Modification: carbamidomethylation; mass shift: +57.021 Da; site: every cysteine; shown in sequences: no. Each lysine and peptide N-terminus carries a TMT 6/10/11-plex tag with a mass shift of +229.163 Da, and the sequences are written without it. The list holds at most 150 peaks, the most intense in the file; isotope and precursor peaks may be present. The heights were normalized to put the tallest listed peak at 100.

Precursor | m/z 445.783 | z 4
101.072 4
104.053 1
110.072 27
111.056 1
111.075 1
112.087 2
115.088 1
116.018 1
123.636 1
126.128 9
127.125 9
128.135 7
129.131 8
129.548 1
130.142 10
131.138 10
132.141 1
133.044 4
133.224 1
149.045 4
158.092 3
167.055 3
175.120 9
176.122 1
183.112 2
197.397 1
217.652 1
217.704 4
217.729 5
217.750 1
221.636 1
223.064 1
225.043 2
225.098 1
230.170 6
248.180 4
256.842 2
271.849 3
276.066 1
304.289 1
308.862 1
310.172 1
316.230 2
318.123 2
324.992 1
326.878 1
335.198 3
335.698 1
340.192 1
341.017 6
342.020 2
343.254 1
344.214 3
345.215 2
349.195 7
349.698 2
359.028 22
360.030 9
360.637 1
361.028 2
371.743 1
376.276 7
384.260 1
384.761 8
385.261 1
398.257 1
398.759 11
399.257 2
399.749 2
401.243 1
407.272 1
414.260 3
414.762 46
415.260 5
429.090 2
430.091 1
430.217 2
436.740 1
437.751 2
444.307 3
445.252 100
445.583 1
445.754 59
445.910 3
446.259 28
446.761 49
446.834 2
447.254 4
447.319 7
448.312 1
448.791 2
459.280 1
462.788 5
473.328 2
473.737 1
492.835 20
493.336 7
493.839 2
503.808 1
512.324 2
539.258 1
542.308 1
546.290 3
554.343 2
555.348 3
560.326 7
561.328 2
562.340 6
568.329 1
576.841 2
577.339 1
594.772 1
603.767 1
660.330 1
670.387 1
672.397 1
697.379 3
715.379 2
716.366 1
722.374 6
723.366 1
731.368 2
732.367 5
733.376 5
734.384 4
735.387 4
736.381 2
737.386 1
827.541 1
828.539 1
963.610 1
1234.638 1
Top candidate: TGATHVPGKPK
Confidence: 98%
Next best: -
Modifications: only the fixed ones; Explained intensity: 21%; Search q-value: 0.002; Protein: BTB/POZ domain-containing protein 8 (Btbd8, D4A0X3); Residues: 616-626; Neutral mass: 1779.103 Da; Residues whose order the peaks leave open: T1-A3, P7-K9
Annotated peaks: 110.072 is imm(H) | 111.075 is imm(H) M+1 | 126.128 is tag reporter | 127.125 is tag reporter | 128.135 is tag reporter | 129.131 is tag reporter | 130.142 is tag reporter | 131.138 is tag reporter | 132.141 is tag reporter M+1 | 230.170 is cleaved tag | 340.192 is b5-H2O^2 | 349.195 is b5^2 | 349.698 is b5^2 M+1 | 376.276 is y1 | 459.280 is b3 | 473.328 is y2 | 492.835 is y5^2 | 493.336 is y5^2 M+1 | 493.839 is y5^2 M+2 | 542.308 is b4-H2O | 560.326 is b4 | 561.328 is b4 M+1 | 697.379 is b5

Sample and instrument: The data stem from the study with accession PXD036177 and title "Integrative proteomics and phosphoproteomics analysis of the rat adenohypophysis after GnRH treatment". The sample comes from Rattus norvegicus. Experimental condition: material: adenohypophysis; multiplexed conditions: negative control and GnRH (gonadorelin) treated. The peptides come from proteins digested with trypsin. Tandem mass spectra were obtained on Q Exactive HF by means of HCD fragmentation.